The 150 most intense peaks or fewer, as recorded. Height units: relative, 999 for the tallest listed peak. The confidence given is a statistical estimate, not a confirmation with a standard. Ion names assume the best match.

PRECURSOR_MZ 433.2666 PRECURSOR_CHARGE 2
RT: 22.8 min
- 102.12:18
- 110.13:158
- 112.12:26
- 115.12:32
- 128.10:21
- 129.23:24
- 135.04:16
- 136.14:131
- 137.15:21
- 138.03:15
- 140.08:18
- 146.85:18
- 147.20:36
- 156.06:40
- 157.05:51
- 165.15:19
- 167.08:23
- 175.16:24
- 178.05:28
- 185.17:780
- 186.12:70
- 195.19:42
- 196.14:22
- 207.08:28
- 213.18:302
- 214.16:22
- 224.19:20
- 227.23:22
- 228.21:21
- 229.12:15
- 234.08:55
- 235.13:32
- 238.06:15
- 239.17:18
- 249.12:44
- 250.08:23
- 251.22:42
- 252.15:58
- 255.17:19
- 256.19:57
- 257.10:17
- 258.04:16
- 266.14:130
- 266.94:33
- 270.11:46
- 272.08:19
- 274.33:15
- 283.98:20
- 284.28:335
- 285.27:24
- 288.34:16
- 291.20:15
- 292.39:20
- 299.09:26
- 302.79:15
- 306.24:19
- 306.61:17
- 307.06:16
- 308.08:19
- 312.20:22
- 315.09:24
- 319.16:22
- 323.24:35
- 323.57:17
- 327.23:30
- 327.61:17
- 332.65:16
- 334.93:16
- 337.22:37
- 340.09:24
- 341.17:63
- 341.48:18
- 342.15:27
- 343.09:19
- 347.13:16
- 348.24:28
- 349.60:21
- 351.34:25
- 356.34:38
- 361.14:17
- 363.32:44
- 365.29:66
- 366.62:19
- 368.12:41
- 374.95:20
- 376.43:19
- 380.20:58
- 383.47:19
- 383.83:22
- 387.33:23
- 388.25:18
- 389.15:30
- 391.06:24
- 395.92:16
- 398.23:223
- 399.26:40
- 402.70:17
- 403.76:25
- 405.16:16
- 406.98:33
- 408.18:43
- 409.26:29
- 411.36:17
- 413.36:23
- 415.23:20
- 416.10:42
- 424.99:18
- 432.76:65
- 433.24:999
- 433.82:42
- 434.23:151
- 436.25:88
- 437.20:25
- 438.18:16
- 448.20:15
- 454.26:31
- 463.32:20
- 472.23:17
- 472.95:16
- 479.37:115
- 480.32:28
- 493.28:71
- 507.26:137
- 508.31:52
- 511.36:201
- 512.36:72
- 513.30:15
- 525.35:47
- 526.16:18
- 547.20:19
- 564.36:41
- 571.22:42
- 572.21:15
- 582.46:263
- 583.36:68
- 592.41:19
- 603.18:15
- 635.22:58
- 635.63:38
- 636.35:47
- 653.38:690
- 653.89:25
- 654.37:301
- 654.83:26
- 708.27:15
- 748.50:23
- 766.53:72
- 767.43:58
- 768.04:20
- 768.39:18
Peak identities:
  147.20 y1 +K
  341.17 y3 +GH
  398.23 y4 +G
  511.36 y5 +L
  653.38 y7 +AA
  766.53 y8 +L
  213.18 b2 +VL
  525.35 b6
  195.19 b2-H2O
  185.17 a2
  266.14 y2-H2O or b3-H2O
  284.28 y2 or b3
  582.46 b7 or y6
  110.13 H immonium
  399.26 y4 13C
  512.36 y5 13C
  526.16 b6 13C
Likeliest peptide: VLAALGGHK
Estimated confidence: almost certain, 99%
PTMs: none; Formula: C39H68N12O10; Mass error: +0.6 ppm; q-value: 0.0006; From protein: PROP1-like PPR domain-containing protein (CHLRE_06g298300v5, A0A2K3DQS0); Protein's organism: Chlamydomonas reinhardtii; Observed mass: 864.519 Da; Order not shown by the fragments: G7-H8

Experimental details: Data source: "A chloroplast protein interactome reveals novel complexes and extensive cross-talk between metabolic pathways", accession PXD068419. The sample material stems from Chlamydomonas reinhardtii. Affinity purification-mass spectrometry of Venus-3xFLAG-tagged chloroplast proteins in Chlamydomonas reinhardtii was used to map chloroplast protein-protein interactions. Each tagged bait line was purified twice from independently grown cultures, and co-purifying proteins were identified by LC-MS/MS. Recorded for this sample: material: cells; genotype: expressing Venus-3xFLAG-tagged chloroplast protein; treatment: anti-FLAG affinity purification; medium: TP medium, air bubbling, 150 umol photons m-2 s-1 light; extract: FLAG pull-down eluate, in-gel tryptic digest. Digestion: trypsin. Acquisition instrument: Orbitrap Fusion Lumos. MS2 resolution: low (0.5 m/z tolerance).